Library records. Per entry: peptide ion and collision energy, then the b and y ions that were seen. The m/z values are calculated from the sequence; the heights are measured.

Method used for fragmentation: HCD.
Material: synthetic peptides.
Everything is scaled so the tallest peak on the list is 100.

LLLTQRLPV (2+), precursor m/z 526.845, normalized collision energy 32
118.086 : 5 y1, 215.139 : 37 y2, 227.175 : 57 b2, 328.223 : 4 y3, 340.259 : 6 b3,
357.219 : 2 y6++, 413.761 : 9 y7++, 484.324 : 14 y4, 612.383 : 50 y5, 713.430 : 80 y6,
725.467 : 14 b6, 826.515 : 100 y7, 838.551 : 15 b7, 939.599 : 12 y8

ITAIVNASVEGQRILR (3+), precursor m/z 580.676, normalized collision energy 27
175.119 : 1 y1, 215.139 : 15 b2, 286.176 : 6 b3, 399.260 : 4 b4, 529.309 : 6 y9++,
564.828 : 7 y10++, 621.849 : 30 y11++, 671.383 : 57 y12++, 727.926 : 30 y13++, 763.444 : 100 y14++,
813.968 : 41 y15++, 1055.573 : 5 b11

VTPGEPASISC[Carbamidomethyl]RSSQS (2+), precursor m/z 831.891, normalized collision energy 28
201.123 : 3 b2, 484.240 : 3 b5, 590.275 : 12 y11++, 652.330 : 2 b7, 724.304 : 1 y6,
731.833 : 100 y14++, 782.357 : 6 y15++, 811.336 : 8 y7, 924.420 : 4 y8, 1011.452 : 6 y9,
1082.490 : 3 y10, 1179.542 : 33 y11, 1308.585 : 1 y12, 1365.606 : 2 y13, 1462.659 : 5 y14

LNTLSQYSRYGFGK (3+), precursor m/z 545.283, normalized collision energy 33
147.113 : 11 y1, 204.134 : 22 y2, 228.134 : 36 b2, 329.182 : 16 b3, 351.203 : 5 y3,
407.714 : 5 y7++, 408.224 : 8 y4, 442.266 : 1 b4, 489.246 : 11 y8++, 553.275 : 12 y9++,
571.287 : 7 y5, 596.791 : 100 y10++, 653.333 : 36 y11++, 703.857 : 51 y12++, 727.389 : 6 y6,
760.878 : 27 y13++, 814.421 : 22 y7, 977.484 : 36 y8, 1105.542 : 12 y9, 1192.575 : 37 y10,
1305.659 : 5 y11

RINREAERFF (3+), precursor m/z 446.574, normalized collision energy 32
166.086 : 80 y1, 270.192 : 36 b2, 270.672 : 46 b4++, 313.155 : 23 y2, 335.193 : 25 b5++,
370.712 : 16 b6++, 384.235 : 36 b3, 435.233 : 87 b7++, 469.256 : 34 y3, 477.743 : 8 y7++,
513.284 : 10 b8++, 534.765 : 46 y8++, 591.307 : 100 y9++, 598.298 : 56 y4, 669.336 : 84 y5,
798.378 : 43 y6, 869.459 : 3 b7

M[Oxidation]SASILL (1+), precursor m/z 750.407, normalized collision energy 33
235.075 : 100 b2, 245.186 : 12 y2, 306.112 : 99 b3, 393.144 : 48 b4, 506.228 : 14 b5,
619.312 : 8 b6

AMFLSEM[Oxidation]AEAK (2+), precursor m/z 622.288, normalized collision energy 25
147.113 : 4 y1, 203.085 : 31 b2, 218.150 : 9 y2, 347.193 : 3 y3, 350.153 : 46 b3,
418.230 : 2 y4, 447.715 : 2 y8++, 463.237 : 10 b4, 521.250 : 40 y9++, 550.269 : 3 b5,
565.265 : 6 y5, 586.770 : 5 y10++, 694.308 : 17 y6, 781.340 : 100 y7, 894.424 : 51 y8,
1041.492 : 55 y9

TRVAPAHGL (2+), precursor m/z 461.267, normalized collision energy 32
132.102 : 1 y1, 189.123 : 3 y2, 258.156 : 3 b2, 263.161 : 3 b5++, 326.182 : 13 y3,
357.224 : 1 b3, 367.209 : 20 b7++, 395.720 : 16 b8++, 397.219 : 1 y4, 428.262 : 8 b4,
494.272 : 4 y5, 525.314 : 3 b5, 565.309 : 2 y6, 596.352 : 100 b6, 733.410 : 3 b7

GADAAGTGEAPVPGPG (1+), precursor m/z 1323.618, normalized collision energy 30
173.092 : 17 y2, 230.114 : 7 y3, 244.093 : 1 b3, 315.130 : 4 b4, 327.166 : 100 y4,
386.167 : 7 b5, 426.235 : 3 y5, 443.188 : 2 b6, 523.287 : 14 y6, 544.236 : 6 b7,
594.325 : 10 y7, 601.258 : 3 b8, 730.300 : 9 b9, 801.337 : 13 b10, 898.390 : 6 b11,
938.458 : 1 y11, 997.458 : 12 b12, 1151.533 : 1 b14